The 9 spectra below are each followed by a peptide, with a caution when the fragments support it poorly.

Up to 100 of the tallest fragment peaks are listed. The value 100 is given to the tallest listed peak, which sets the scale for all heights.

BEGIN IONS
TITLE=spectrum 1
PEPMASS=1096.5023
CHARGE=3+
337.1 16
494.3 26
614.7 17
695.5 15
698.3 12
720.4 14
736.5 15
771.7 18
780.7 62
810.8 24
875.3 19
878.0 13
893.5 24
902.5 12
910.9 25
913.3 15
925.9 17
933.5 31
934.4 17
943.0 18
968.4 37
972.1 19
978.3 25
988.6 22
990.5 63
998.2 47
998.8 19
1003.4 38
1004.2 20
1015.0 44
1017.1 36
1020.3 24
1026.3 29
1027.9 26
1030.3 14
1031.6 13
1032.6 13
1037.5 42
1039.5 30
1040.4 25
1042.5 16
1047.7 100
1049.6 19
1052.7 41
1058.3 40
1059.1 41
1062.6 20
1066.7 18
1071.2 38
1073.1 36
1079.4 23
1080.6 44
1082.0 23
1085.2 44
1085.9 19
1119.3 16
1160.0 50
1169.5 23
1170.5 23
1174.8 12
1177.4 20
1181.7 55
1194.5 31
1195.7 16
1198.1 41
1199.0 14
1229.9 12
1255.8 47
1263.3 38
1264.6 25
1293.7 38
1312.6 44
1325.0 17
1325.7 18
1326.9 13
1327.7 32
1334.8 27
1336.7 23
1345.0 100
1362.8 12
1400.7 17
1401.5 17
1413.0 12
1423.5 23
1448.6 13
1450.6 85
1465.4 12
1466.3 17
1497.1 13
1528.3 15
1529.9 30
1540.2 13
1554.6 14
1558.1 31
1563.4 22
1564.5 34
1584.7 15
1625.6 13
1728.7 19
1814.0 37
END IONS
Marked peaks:
y8 875.3
y9 988.6
b15 2+ 925.9
b22 2+ 1263.3
b25 2+ 1450.6
b8-NH3 1042.5
b9-H2O 1169.5
Best hit: IC[Carbamidomethyl]QHPYLFQDVETSMNN[Deamidated]YGLGGMDQLVR at M+1
Estimated confidence: unlikely, 10%
Not ruled out: IC[Carbamidomethyl]QHPYLFQDVETSMN[Deamidated]NYGLGGMDQLVR at M+1 - unlikely, 10%; IC[Carbamidomethyl]QHPYLFQDVETSMNNYGLGGMDQLVR at M+2 - unlikely, 10%; IC[Carbamidomethyl]Q[Deamidated]HPYLFQDVETSMNNYGLGGMDQLVR at M+1 - unlikely, 10%
The 1 Da shift has two readings: isotope or deamidation.
Precursor neutral mass: 3286.485 Da (M+1 peak)

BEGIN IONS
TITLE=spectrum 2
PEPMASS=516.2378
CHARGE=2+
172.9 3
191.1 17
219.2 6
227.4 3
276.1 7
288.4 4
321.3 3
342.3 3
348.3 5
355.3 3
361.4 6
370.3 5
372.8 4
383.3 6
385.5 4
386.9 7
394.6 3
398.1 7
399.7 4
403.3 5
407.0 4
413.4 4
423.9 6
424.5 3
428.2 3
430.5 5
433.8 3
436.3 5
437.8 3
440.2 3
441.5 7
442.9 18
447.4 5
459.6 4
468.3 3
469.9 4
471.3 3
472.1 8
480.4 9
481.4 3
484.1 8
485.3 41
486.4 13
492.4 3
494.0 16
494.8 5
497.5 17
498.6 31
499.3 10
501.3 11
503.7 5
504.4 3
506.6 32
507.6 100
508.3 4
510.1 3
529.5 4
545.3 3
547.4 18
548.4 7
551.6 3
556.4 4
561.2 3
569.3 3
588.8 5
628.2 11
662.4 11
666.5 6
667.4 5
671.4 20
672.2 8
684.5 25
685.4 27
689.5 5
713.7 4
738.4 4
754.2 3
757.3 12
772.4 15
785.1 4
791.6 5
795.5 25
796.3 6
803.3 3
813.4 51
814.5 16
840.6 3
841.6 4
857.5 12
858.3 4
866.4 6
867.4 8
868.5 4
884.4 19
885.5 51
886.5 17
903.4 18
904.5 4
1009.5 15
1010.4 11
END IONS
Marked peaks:
y3 361.4
y5 547.4
y6 684.5
y7 813.4
y8 884.4
y8 2+ 442.9
b2 219.2
b3 348.3
b4 485.3
b6 671.4
b7 772.4
b8 885.5
y5-H2O 529.5
y7-H2O 795.5
b8-H2O 867.4
a2 191.1
a8 857.5
prec-H2O 2+ 507.6
b4 isotope 486.4
y5 isotope 548.4
b6 isotope 672.2
y7-H2O isotope 796.3
y7 isotope 814.5
b8-H2O isotope 868.5
b8 isotope 886.5
Best hit: FAEDGETLK with a sodium ion in place of a proton (+21.982 Da); the site is not settled
Estimated confidence: probable, 90%
Species: Serendipita vermifera; Precursor neutral mass: 1030.461 Da

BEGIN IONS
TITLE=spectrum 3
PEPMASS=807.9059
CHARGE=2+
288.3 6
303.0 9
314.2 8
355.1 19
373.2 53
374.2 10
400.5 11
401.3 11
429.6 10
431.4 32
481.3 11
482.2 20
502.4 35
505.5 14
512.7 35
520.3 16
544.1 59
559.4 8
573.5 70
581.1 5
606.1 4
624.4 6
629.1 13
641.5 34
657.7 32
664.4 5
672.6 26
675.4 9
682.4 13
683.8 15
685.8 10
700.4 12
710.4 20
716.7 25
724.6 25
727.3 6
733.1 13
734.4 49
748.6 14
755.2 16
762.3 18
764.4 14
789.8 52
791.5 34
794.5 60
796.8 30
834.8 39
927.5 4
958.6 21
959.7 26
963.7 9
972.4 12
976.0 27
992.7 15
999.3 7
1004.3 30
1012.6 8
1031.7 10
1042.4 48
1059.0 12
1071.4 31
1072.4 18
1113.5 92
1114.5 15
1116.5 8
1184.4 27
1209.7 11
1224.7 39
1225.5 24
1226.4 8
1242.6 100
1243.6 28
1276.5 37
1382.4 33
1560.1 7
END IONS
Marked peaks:
y3 373.2
y4 502.4
y5 573.5
y9 958.6
y10 1071.4
y11 1184.4
b4 431.4
b5 544.1
b10 1042.4
b11 1113.5
b12 1242.6
y3 isotope 374.2
y10 isotope 1072.4
b11 isotope 1114.5
b12 isotope 1243.6
Best hit: N[Deamidated]PFALLNEAAAEPEK
Estimated confidence: likely, 70%
Precursor neutral mass: 1613.797 Da

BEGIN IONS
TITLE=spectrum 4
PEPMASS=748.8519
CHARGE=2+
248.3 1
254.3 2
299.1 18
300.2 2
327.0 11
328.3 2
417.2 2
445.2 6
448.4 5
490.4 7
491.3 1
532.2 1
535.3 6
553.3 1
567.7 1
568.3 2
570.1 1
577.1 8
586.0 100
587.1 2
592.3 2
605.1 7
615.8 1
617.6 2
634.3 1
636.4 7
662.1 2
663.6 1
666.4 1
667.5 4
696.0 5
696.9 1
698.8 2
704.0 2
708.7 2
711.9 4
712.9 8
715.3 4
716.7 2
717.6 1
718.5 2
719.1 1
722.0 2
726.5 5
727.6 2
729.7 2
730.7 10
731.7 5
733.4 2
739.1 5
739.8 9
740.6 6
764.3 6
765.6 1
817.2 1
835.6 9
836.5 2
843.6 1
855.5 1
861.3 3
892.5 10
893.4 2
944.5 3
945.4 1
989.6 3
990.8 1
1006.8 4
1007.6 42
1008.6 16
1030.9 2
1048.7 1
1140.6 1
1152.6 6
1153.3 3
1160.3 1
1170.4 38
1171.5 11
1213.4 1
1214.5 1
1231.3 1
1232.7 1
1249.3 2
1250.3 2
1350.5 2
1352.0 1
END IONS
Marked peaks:
y4 448.4
y5 535.3
y6 636.4
y7 764.3
y8 835.6
y9 892.5
y10 1007.6
y11 1170.4
y11 2+ 586.0
y12 2+ 667.5
b2 327.0
b3 490.4
b4 605.1
b7 861.3
b12 1350.5
y10-H2O 989.6
y11-H2O 1152.6
b6-H2O 715.3
b8-H2O 944.5
a2 299.1
y11-H2O 2+ or a4 577.1
prec-H2O 2+ 739.8
b3 isotope 491.3
y8 isotope 836.5
y9 isotope 893.4
y10-H2O isotope 990.8
y10 isotope 1008.6
y11 isotope 1171.5
Best hit: YYYN[Deamidated]GAQTSSITK
Estimated confidence: confident, 99%
Explained intensity: 73%; Backbone bonds with an ion: 10 of 12; Species: Serendipita vermifera; Precursor neutral mass: 1495.689 Da; Order not shown by the fragments: S10-T12

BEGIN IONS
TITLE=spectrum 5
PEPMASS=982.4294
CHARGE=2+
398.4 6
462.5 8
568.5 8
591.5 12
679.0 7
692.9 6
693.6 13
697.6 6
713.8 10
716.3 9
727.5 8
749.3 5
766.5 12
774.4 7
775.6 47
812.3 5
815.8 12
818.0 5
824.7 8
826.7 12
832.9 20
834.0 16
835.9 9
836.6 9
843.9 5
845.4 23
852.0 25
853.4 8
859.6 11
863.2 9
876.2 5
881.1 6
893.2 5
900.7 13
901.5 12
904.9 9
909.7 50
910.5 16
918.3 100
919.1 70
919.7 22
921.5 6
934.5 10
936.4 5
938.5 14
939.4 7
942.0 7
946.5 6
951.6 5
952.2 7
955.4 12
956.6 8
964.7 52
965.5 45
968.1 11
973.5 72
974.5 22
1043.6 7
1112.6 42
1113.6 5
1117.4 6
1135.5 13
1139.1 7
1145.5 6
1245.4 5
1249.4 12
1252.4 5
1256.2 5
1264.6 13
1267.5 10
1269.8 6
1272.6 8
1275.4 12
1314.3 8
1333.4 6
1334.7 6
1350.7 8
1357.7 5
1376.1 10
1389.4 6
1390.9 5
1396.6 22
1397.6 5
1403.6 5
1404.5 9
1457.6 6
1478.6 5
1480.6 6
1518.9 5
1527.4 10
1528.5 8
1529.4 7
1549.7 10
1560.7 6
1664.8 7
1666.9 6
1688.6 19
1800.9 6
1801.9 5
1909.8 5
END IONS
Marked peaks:
y9 1112.6
y12 1478.6
y13 1549.7
y13 2+ 775.6
y14 1664.8
y14 2+ 832.9
b11 1267.5
b12 1396.6
b14 1688.6
b15 2+ 909.7
y7-H2O 936.4
y10-H2O 1245.4
y13-H2O 2+ 766.5
b11-H2O 1249.4
prec-H2O 2+ 973.5
y9 isotope 1113.6
b12 isotope 1397.6
Best hit: WLDASQEASKEEYEEK with a sodium ion in place of a proton (+21.982 Da); the site is not settled
Estimated confidence: probable, 90%
Species: Serendipita vermifera; Precursor neutral mass: 1962.844 Da

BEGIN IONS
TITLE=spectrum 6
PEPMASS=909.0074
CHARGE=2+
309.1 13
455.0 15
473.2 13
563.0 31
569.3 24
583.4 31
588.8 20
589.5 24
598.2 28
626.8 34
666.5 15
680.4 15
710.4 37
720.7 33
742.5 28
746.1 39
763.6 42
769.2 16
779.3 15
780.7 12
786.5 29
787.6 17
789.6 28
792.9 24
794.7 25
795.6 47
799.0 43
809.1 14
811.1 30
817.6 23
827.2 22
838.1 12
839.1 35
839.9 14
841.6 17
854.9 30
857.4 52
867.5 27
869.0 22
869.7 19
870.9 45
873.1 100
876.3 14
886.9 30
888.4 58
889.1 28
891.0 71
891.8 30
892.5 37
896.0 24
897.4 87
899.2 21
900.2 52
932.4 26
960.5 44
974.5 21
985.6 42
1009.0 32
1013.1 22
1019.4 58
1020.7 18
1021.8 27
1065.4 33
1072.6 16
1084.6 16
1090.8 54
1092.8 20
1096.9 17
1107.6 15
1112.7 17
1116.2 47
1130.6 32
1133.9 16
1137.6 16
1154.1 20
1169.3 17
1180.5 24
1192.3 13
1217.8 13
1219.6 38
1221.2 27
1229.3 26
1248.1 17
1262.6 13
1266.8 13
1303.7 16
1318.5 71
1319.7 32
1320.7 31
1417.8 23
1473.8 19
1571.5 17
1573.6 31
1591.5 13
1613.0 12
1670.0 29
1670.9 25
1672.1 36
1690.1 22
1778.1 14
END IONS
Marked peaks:
y4 473.2
y9 932.4
y10 1019.4
y12 1219.6
y13 1318.5
y14 1417.8
y16 2+ 795.6
b6 598.2
b12 1116.2
b13 1229.3
prec-H2O 2+ 900.2
y13 isotope 1319.7
Best hit: NLTAVVQ[Deamidated]ASGSSLDKVVK
Estimated confidence: confident, 99%
Explained intensity: 16%; Backbone bonds with an ion: 9 of 17; Species: Serendipita vermifera; Precursor neutral mass: 1816.000 Da; Order not shown by the fragments: N1-L2, T3-A4, Q7-A8, G10-S12, K15-K18

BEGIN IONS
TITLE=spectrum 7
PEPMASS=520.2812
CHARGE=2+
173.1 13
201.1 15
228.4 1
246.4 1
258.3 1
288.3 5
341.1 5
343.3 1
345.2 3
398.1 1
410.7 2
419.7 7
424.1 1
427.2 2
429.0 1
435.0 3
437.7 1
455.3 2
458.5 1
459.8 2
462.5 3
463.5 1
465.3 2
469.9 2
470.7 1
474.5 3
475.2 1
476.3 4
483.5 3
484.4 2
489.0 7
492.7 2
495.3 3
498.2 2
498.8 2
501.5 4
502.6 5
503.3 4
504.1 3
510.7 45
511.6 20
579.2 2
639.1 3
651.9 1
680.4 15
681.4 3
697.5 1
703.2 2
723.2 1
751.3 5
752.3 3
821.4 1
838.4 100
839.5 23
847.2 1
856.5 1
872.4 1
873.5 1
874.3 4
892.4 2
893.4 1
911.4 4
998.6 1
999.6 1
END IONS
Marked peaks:
y3 345.2
y6 680.4
y7 751.3
y8 838.4
y8 2+ 419.7
y9 2+ 476.3
b2 201.1
b3 288.3
b9 892.4
b4-H2O 341.1
a2 173.1
prec-H2O 2+ 510.7
y6 isotope 681.4
y7 isotope 752.3
y8 isotope 839.5
b9 isotope 893.4
Best hit: SISAYGDVVK at M+1
Estimated confidence: confident, 99%
Explained intensity: 67%; Backbone bonds with an ion: 6 of 9; Species: Serendipita vermifera; Precursor neutral mass: 1038.548 Da (M+1 peak); Order not shown by the fragments: Y5-D7

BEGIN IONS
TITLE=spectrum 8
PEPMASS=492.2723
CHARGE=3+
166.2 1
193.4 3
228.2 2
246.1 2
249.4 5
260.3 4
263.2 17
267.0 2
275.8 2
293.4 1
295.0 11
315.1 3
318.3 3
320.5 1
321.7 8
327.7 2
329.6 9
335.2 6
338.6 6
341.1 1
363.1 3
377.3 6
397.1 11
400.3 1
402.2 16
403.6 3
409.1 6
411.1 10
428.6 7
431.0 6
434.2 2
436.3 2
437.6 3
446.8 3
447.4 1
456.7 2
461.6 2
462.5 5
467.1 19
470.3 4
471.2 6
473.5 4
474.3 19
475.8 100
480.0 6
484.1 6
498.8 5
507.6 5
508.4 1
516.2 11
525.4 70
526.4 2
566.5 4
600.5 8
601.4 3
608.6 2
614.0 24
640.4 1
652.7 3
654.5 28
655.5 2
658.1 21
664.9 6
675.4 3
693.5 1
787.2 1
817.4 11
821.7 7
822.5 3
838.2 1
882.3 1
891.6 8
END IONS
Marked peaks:
y2 260.3
y5 525.4
y5 2+ 263.2
y6 654.5
y7 817.4
y11 2+ 600.5
b6 2+ 329.6
b7 821.7
b8 2+ 475.8
b4-H2O 470.3
b7-H2O 2+ 402.2
b8-H2O 2+ 467.1
y5 isotope 526.4
y6 isotope 655.5
b7 isotope 822.5
Best hit: KFPDIGYQ[Deamidated]PPALK
Estimated confidence: confident, 99%
Explained intensity: 52%; Backbone bonds with an ion: 5 of 12; Species: Serendipita vermifera; Precursor neutral mass: 1473.795 Da; Order not shown by the fragments: K1-F2, P3-G6, P9-A11, L12-K13

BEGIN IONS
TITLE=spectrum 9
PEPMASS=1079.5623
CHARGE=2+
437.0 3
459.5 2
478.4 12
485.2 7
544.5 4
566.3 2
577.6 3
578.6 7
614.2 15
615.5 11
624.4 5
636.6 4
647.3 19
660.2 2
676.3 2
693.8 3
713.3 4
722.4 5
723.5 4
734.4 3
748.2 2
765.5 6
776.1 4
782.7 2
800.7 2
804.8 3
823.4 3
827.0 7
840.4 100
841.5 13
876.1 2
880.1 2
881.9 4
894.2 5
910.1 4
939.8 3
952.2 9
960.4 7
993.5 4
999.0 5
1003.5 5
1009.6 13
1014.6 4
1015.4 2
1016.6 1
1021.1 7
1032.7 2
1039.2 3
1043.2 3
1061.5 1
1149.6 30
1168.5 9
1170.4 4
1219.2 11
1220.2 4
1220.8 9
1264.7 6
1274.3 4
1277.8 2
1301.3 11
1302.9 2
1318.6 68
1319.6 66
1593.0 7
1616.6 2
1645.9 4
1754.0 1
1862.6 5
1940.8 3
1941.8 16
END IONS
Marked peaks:
y6 614.2
y8 840.4
y11 1149.6
y12 1264.7
b7 566.3
b10 765.5
b12 1009.6
b15 1318.6
b21 1940.8
y17-H2O 1645.9
b9-H2O 676.3
y8 isotope 841.5
b15 isotope 1319.6
Best hit: AGPAPTAGAAQ[Deamidated]DPLVPEAPIDAK
Estimated confidence: probable, 90%
Explained intensity: 54%; Backbone bonds with an ion: 7 of 22; Species: Serendipita vermifera; Precursor neutral mass: 2157.110 Da; Order not shown by the fragments: A1-A7, G8-A10, P13-V15, P16-E17, A18-D21, A22-K23

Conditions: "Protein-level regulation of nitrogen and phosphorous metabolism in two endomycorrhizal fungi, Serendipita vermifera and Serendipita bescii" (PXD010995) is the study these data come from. Source species: Serendipita vermifera MAFF 305830. The sample was digested using trypsin. Fragment tolerance: 0.5 m/z.